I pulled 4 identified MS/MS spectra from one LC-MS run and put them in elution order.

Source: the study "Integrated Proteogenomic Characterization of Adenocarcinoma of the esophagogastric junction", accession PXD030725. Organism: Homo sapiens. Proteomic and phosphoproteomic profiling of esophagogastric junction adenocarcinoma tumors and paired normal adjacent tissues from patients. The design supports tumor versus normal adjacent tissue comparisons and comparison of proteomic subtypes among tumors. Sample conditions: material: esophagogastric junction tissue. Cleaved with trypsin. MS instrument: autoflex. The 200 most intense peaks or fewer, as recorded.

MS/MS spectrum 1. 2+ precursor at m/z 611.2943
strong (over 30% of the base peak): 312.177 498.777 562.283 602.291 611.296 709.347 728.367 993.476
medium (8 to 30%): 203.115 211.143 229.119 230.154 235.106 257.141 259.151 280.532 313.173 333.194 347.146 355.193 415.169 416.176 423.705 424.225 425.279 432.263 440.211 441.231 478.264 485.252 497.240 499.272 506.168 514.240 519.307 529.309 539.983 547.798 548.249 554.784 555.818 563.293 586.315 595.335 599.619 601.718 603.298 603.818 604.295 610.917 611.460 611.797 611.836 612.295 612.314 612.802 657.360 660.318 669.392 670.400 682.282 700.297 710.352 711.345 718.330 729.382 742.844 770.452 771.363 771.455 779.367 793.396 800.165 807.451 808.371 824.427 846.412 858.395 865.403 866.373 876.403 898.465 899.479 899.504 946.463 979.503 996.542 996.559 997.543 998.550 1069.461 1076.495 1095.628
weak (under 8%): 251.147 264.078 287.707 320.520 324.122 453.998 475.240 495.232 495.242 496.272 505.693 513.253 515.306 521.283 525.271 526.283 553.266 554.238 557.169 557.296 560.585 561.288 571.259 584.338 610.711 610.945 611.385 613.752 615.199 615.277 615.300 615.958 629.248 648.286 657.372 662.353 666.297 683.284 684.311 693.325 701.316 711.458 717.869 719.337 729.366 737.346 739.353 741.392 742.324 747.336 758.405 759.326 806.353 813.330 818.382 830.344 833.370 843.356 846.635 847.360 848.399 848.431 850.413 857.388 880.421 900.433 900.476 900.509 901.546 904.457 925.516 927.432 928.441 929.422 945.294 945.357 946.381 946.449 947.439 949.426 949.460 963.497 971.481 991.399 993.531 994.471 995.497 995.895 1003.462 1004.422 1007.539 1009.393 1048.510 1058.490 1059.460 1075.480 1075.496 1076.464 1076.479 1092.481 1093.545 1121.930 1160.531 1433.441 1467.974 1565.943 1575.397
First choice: EVFHFSQAEK [good, 90%]
Modifications: none
Molecular formula: C56H80N14O17
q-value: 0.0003
Organism: Homo sapiens
Order not shown by the fragments: E1-V2, Q7-A8
Fragment assignments: 602.291 [p-18^2+]; 611.296 [p^2+]; 709.347 [y6]; 993.476 [y8]; 562.283 [y5]; 423.705 [y7^2+]; 497.240 [y8^2+]; 710.352 [y6 M+1]; 858.395 [b7-17]; 485.252 [a4]; 846.412 [y7]; 611.797 [p^2+ M+1]; 660.318 [b5]; 612.295 [p^2+ M+2]; 229.119 [b2]; 612.802 [p^2+ M+3]; 416.176 [int(SQAE)]; 857.388 [b7-18]; 513.253 [b4]; 495.232 [b4-18]; 994.471 [y8 M+1]; 1076.479 [b9 M+1]; 747.336 [b6]; 1075.480 [b9]; 928.441 [b8-18]; 946.449 [b8]; 929.422 [b8-17]

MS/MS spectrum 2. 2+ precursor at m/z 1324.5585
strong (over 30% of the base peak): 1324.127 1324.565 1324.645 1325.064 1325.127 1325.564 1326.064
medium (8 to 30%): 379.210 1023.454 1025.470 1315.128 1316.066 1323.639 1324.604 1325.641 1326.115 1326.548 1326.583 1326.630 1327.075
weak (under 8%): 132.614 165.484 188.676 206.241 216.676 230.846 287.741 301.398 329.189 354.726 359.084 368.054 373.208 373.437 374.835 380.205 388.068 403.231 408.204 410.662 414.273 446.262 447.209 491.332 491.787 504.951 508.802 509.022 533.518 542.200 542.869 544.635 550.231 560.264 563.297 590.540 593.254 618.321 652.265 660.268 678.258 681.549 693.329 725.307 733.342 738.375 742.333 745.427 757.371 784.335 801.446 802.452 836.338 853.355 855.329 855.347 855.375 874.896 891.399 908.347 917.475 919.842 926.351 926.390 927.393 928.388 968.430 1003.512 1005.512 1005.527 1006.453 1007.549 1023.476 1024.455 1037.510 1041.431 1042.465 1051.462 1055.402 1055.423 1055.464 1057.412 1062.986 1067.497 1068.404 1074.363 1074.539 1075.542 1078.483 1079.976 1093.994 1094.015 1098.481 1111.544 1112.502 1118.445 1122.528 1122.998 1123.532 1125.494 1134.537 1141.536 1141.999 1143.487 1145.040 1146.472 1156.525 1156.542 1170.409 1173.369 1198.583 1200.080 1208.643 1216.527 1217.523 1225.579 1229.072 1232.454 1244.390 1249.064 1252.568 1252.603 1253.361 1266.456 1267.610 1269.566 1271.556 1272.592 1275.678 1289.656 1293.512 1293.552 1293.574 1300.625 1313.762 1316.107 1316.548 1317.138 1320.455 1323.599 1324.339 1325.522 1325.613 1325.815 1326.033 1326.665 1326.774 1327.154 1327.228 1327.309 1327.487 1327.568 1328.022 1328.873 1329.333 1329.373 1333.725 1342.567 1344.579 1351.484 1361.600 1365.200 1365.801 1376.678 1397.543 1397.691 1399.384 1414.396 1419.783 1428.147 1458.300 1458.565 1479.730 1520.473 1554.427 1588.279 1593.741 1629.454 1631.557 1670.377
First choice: ESFEGQM(ox)TEDNIEVGIC(cam)NEAGFR [good, 90%]
Modifications: oxidation on M7 and carbamidomethylation on C17
Molecular formula: C109H166N30O43S2
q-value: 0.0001
Organism: Homo sapiens
Order not shown by the fragments: E1-S2, F3-E4, G5-T8, N11-I12, G15-I16, N18-A20, G21-R23
Fragment assignments: 1325.064 [p^2+ M+1]; 1325.564 [p^2+ M+2]; 1324.565 [p^2+]; 379.210 [y3]; 1316.066 [p-17^2+]; 1266.456 [b11-18]; 1023.476 [y9]; 1216.527 [y21^2+]; 1041.431 [y18-17^2+]; 1122.528 [y10]; 1078.483 [y19^2+]; 1170.409 [b10]; 693.329 [y6]; 853.355 [y7]; 1055.402 [b9]; 908.347 [b8-18]; 1397.543 [b12]; 1006.453 [y9-17]; 660.268 [b6-18]; 1123.532 [y10 M+1]; 836.338 [y7-17]; 1593.741 [y14]; 926.351 [b8]

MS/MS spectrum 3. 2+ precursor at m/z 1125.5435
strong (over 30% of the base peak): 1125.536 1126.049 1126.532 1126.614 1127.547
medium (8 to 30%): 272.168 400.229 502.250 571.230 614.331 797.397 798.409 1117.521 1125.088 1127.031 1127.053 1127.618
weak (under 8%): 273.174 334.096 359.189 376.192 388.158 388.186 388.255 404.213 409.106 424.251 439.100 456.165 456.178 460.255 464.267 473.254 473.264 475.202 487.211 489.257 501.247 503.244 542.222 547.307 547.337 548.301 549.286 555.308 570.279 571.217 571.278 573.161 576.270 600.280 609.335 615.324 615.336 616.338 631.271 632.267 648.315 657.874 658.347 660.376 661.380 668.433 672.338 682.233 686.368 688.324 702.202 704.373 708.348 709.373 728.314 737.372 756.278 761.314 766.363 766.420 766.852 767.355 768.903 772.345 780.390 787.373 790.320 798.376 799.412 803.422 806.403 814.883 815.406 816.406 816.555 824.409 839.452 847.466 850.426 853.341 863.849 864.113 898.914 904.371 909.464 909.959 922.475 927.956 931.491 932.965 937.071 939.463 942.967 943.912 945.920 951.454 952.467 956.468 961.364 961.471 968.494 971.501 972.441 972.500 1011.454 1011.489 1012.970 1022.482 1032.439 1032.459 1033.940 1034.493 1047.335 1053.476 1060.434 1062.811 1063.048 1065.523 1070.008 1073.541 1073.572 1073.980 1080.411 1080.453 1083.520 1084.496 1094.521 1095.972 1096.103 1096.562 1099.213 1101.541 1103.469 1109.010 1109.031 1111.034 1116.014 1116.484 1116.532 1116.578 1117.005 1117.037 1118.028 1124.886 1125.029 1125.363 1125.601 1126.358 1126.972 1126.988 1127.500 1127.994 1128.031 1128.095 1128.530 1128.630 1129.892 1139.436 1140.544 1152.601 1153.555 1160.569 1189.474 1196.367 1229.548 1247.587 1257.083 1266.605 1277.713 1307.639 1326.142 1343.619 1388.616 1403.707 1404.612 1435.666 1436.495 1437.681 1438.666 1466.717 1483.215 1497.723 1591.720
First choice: C(cam)QVLLSNPTSGC(cam)SWLFQPR [good, 90%]
Modifications: carbamidomethylation on C1 and carbamidomethylation on C12
Molecular formula: C98H152N28O29S2
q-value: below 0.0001
Organism: Homo sapiens
Order not shown by the fragments: C1-V3, S6-N7, P8-S13, L15-F16, P18-R19
Fragment assignments: 1125.536 [p^2+]; 614.331 [b5]; 272.168 [y2]; 797.397 [b7-18]; 400.229 [y3]; 660.376 [y5]; 1116.532 [p-18^2+]; 388.158 [b3]; 661.380 [y5 M+1]; 815.406 [b7]; 1117.005 [p-17^2+]; 767.355 [y13-17^2+ M+1]; 766.363 [y13-18^2+]; 1435.666 [y12]; 798.376 [b7-17]; 766.852 [y13-17^2+]; 615.336 [b5 M+1]; 1117.037 [p-18^2+ M+1]; 1083.520 [b10-17]; 273.174 [y2 M+1]; 972.500 [y17-18^2+]; 501.247 [b4]; 816.406 [b7 M+1]; 1140.544 [b11-17]; 1404.612 [b13]

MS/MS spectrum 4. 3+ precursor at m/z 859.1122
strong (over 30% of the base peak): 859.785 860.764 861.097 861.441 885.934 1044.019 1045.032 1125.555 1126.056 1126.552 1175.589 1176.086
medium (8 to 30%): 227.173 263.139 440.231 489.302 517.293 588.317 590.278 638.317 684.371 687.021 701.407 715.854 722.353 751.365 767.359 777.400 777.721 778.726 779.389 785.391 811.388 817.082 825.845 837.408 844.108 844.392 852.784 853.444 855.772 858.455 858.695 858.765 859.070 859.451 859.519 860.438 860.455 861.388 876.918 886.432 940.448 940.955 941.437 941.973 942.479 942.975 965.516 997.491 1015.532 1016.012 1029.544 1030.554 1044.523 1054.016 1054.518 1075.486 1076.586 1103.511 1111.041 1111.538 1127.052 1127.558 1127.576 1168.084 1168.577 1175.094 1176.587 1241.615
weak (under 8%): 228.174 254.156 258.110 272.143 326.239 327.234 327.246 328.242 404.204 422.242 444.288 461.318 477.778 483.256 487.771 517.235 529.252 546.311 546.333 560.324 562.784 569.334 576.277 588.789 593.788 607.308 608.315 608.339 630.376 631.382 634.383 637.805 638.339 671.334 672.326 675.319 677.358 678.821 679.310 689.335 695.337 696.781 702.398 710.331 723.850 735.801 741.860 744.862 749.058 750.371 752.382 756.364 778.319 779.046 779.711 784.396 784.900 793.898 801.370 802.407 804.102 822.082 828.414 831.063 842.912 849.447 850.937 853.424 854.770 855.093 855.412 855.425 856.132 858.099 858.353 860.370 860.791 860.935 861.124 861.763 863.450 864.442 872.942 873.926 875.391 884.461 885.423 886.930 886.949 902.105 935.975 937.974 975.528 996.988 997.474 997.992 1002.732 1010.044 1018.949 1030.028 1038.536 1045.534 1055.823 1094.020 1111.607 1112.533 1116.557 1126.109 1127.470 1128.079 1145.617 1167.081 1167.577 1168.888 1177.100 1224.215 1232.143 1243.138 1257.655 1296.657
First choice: LLVYGFIPHC(cam)TQATLC(cam)ALIQEK [good, 90%]
Modifications: carbamidomethylation on C10 and carbamidomethylation on C16
Molecular formula: C117H187N29O32S2
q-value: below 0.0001
Organism: Homo sapiens
Order not shown by the fragments: P8-T14, L15-C16, Q20-K22
Fragment assignments: 1126.552 [y19^2+ M+2]; 1126.056 [y19^2+ M+1]; 1125.555 [y19^2+]; 1044.019 [y18^2+]; 1176.086 [y20^2+ M+2]; 1175.589 [y20^2+ M+1]; 1045.032 [y18^2+ M+2]; 1044.523 [y18^2+ M+1]; 701.407 [y6]; 227.173 [b2]; 1127.052 [y19^2+ M+3]; 1175.094 [y20^2+]; 1176.587 [y20^2+ M+3]; 853.444 [p-17^3+]; 1015.532 [y17^2+]; 517.293 [y4]; 489.302 [b4]; 876.918 [y15-17^2+]; 941.973 [y16^2+]; 1257.655 [y11-17]; 849.447 [b15-17^2+]; 937.974 [b16^2+]; 228.174 [b2 M+1]; 404.204 [y3]; 546.333 [b5]; 326.239 [b3]; 630.376 [y5]; 487.771 [y8^2+]; 1045.534 [y18^2+ M+3]; 1116.557 [y19-18^2+]; 1030.028 [b18^2+]; 885.423 [y15^2+]